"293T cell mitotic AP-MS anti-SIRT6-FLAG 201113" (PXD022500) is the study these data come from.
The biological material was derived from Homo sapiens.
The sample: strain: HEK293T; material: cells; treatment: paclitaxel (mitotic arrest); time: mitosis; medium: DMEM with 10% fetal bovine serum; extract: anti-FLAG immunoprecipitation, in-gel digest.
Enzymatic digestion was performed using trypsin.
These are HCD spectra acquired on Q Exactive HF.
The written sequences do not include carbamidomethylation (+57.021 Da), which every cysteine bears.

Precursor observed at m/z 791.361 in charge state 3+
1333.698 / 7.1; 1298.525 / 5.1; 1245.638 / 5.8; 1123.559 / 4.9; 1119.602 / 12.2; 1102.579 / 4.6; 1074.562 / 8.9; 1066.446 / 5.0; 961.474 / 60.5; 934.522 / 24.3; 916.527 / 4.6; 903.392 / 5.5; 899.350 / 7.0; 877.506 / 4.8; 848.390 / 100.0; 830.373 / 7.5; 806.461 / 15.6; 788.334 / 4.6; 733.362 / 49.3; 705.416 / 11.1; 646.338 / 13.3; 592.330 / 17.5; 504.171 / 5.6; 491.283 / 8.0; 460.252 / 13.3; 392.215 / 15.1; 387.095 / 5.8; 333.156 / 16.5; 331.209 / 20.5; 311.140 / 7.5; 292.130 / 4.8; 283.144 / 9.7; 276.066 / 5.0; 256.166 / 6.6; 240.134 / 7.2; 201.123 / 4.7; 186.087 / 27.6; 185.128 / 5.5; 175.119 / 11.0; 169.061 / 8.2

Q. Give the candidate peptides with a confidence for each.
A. GQFYQCDLDGNLLDSWEGVR, probability 99%

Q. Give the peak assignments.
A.
* 169.061 = b2-NH3
* 175.119 = y1
* 186.087 = b2
* 276.066 = int. CD
* 283.144 = int. FY-CO
* 292.130 = int. YQ
* 311.140 = int. FY
* 331.209 = y3
* 333.156 = b3
* 460.252 = y4
* 646.338 = y5
* 733.362 = y6
* 830.373 = y7-H2O
* 848.390 = y7
* 961.474 = y8
* 1074.562 = y9
* 1298.525 = b11

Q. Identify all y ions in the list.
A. y1, y3, y4, y5, y6, y7, y8 and y9.